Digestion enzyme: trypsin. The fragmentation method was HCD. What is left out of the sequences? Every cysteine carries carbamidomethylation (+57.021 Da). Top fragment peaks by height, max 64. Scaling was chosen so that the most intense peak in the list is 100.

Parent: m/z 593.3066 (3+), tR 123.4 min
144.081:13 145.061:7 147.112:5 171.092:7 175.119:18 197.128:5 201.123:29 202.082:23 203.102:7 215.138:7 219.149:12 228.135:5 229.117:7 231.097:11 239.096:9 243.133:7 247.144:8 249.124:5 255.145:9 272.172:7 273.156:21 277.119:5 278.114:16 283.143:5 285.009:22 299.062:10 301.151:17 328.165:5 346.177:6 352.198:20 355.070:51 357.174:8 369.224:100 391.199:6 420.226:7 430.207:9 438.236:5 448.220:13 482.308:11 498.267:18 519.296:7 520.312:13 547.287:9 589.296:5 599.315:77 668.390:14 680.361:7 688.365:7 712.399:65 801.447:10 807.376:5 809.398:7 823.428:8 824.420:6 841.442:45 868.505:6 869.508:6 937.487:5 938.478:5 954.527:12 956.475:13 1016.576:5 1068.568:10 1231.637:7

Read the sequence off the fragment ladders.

A precursor at m/z 593.3066 with charge 3+ means a neutral mass of 1776.898 Da.

y ions, from the C-terminus, starting at water plus a proton (19.018):
y1 175.119: +156.101 = R
y2 272.172: +97.053 = P
y3 369.224: +97.052 = P
y4 498.267: +129.043 = E
y5 599.315: +101.048 = T
y6 712.399: +113.084 = L/I
y7 841.442: +129.043 = E
y8 954.527: +113.085 = L/I
y9 1068.568: +114.041 = N
y10 1231.637: +163.069 = Y
Step from the last y ion to MH+: 546.27 = unidentified residues

We read the b series from the N-terminus, starting from a proton (1.007):
b2 145.061: +144.054 = a gap that could be G + S
b3 202.082: +57.021 = G
b4 301.151: +99.069 = V
b5 448.220: +147.069 = F
b6 547.287: +99.067 = V
b? 937.487: +390.200 = unidentified residues

Sequence with mass gaps: (144.054 Da)GVFVYNLELTEPPR. Any L could be I.

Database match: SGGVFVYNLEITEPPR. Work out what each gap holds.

144.054 Da is SG, whose residues add up to 144.053.
Total: 1776.905 Da calculated, 1776.898 Da from the precursor.

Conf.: 99%
Annotated peaks: y3 (369.224) | y5 (599.315) | y6 (712.399) | y7 (841.442) | b3 (202.082) | a4 (273.156) | y3-NH3 (352.198) | y4 (498.267) | y1 (175.119) | b4 (301.151) | int YN (278.114) | b5 (448.220) | y8 (954.527) | int VF-CO (219.149) | int TE (231.097) | y9 (1068.568) | y2-NH3 (255.145) | b6 (547.287) | b5-H2O (430.207) | int VF (247.144) | y7-H2O (823.428) | int IT (215.138) | int TE-CO (203.102) | int LE (243.133) | b2 (145.061) | y2 (272.172) | a5 (420.226) | y10 (1231.637) | a6 (519.296) | int YNL (391.199) | y7-NH3 (824.420) | b4-H2O (283.143) | b9 (937.487) | int NL (228.135) | int IT-H2O (197.128)